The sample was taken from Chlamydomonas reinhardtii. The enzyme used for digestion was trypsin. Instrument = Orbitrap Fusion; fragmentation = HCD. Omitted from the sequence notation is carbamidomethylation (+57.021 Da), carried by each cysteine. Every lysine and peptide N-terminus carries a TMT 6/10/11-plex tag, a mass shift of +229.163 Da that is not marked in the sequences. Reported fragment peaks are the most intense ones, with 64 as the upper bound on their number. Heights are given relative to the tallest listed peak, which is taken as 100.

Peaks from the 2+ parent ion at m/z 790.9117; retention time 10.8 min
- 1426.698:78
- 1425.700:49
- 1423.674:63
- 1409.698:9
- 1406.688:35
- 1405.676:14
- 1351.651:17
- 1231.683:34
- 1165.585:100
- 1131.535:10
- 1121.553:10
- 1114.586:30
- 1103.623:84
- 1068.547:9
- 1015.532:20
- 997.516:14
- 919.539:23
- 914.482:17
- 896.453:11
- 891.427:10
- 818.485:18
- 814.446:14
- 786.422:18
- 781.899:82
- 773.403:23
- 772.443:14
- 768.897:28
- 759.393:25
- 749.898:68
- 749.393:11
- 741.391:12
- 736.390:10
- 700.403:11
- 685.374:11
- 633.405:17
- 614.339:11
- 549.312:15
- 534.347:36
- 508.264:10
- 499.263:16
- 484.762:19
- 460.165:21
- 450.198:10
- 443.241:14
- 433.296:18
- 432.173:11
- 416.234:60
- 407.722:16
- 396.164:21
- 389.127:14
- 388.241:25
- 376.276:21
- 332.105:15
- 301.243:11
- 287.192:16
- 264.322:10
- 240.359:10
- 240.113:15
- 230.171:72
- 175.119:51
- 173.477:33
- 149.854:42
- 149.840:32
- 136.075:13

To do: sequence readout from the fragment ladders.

Precursor (2+) at m/z 790.9117: neutral mass 1579.809 Da.

y ions, from the C-terminus, starting at water plus a proton (19.018):
y1 175.119: +156.101 = R
y ion 896.453: +721.334 = an unread stretch
y ion 1068.547: +172.094 = a gap that fits A + T (order open)
y ion 1165.585: +97.038 = P
Difference between MH+ and the last y ion: 415.23 = a gap that fits W, or A + D, or E + G, after taking off the terminal +229.16 (order open)

We read the b series from the N-terminus, starting from a proton (1.007):
b1 287.192: +286.185 = G with the terminal +229.16
b2 416.234: +129.042 = E
b4 614.339: +198.105 = a gap that fits P + T (order open)
b5 685.374: +71.035 = A
b6 786.422: +101.048 = T
b7 914.482: +128.060 = Q
b8 1015.532: +101.050 = T
b9 1114.586: +99.054 = V
b11 1406.688: +292.102 = a gap that fits E + Y (order open)
Between the last b ion and the whole peptide (MH+ - H2O): 156.12 = R

Across the two ladders, b 614.339 to the complement of y 1068.547: 101.06 = T

Reading, N- to C-terminus: GEPTATQTV[gap 292.102]R (unresolved stretches are given as masses).

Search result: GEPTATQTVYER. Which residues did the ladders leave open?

The gap of 292.102 is YE, calculated 292.106.
Peptide mass: 1579.804 Da (calculated).

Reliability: 99%
Identified fragments:
m/z 175.119: y1
m/z 896.453: y7
m/z 1068.547: y9
m/z 1165.585: y10
m/z 287.192: b1
m/z 416.234: b2
m/z 614.339: b4
m/z 685.374: b5
m/z 786.422: b6
m/z 914.482: b7
m/z 1015.532: b8
m/z 1114.586: b9
m/z 1406.688: b11
m/z 450.198: y3-NH3
m/z 997.516: b8-H2O
m/z 388.241: a2
m/z 781.899: prec-H2O 2+
m/z 136.075: Y immonium
m/z 230.171: tag ion